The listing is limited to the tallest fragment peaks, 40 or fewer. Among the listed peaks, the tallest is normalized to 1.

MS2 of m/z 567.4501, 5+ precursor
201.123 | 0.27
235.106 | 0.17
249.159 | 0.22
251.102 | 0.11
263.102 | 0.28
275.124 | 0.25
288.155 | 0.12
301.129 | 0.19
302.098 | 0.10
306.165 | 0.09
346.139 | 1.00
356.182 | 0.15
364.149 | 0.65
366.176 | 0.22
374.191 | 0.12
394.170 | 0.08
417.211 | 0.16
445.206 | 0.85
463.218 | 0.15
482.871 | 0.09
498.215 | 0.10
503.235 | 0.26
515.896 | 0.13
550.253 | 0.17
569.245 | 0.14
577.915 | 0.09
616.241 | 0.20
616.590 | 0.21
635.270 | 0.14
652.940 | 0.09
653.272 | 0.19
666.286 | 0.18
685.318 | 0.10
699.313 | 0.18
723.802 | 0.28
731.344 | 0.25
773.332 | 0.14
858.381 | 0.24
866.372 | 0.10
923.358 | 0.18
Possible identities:
1. HHVELDQQN(+0.98)GEVDGHTIC(+57.02)QHC(+57.02)YR - moderate, 80%
2. HHVELDQQ(+0.98)NGEVDGHTIC(+57.02)QHC(+57.02)YR - very low, 5%
3. HHVELDQ(+0.98)QNGEVDGHTIC(+57.02)QHC(+57.02)YR - very low, 5%
The peaks do not settle the modification site.
Protein: Pogo transposable element with ZNF domain (POGZ, Q7Z3K3)
Protein's organism: Homo sapiens
Observed mass: 2832.214 Da
Assigned peaks, taking the likeliest candidate: 498.215 y3 +C(+57.02)YR, 635.270 y4 +H, 923.358 y6 +C(+57.02)Q, 569.245 y8²⁺ +TI, 666.286 y10²⁺ +GH, 723.802 y11²⁺ +D, 482.871 y11³⁺, 773.332 y12²⁺ +V, 515.896 y12³⁺, 866.372 y14²⁺ +GE, 577.915 y14³⁺, 275.124 b2 +HH, 374.191 b3 +V, 503.235 b4 +E, 731.344 b6 +LD, 366.176 b6²⁺, 463.218 b12³⁺, 356.182 b3-H2O, 685.318 b12-H2O²⁺, 302.098 internal N(+0.98)GE

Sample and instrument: This one is from Homo sapiens. Conditions of this sample: strain: K562; treatment: none (nuclear proteome); extract: nuclear extract, FASP digest; method: label-free, SAX fractionation; fraction: SAX pH 5. For digestion, trypsin was used. Which fragmentation method? HCD.